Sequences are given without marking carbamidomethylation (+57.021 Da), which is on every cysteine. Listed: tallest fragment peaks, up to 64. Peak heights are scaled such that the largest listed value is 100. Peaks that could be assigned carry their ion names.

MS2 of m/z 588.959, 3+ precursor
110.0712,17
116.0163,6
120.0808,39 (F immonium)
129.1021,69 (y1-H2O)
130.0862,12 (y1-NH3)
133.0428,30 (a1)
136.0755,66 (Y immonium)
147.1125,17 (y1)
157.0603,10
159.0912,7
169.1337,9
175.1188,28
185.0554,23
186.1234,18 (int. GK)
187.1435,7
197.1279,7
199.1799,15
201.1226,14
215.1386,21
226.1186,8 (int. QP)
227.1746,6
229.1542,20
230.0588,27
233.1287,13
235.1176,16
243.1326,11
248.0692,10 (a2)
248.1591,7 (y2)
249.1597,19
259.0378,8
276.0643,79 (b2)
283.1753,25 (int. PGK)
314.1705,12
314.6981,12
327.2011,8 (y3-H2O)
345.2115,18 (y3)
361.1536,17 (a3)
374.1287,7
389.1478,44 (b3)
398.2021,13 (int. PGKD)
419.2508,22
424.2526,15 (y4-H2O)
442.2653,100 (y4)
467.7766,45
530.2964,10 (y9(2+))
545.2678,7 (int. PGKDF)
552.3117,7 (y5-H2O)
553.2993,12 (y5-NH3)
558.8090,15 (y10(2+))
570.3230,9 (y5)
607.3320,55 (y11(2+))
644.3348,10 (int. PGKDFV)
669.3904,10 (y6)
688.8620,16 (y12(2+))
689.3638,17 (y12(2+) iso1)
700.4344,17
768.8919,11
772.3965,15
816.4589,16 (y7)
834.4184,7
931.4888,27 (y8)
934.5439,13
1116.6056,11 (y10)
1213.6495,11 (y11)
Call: CDIYPGKDFVQPPTK (almost certain)
Modifications: only the fixed ones | Intensity explained: 65% | Bond coverage: 13 of 14 | From protein: Kininogen-1 (KNG1, P01042) | Taxon: Homo sapiens | Observed mass: 1763.855 Da | Residues whose order the peaks leave open: C1-D2

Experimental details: Taxon: Homo sapiens. Recorded for this sample: material: urine; clinical group: healthy; extract: protein fraction (ultrafiltration retentate, digested); fraction: fraction 6; method: LC-MS/MS, Q Exactive. Ions fragmented via HCD.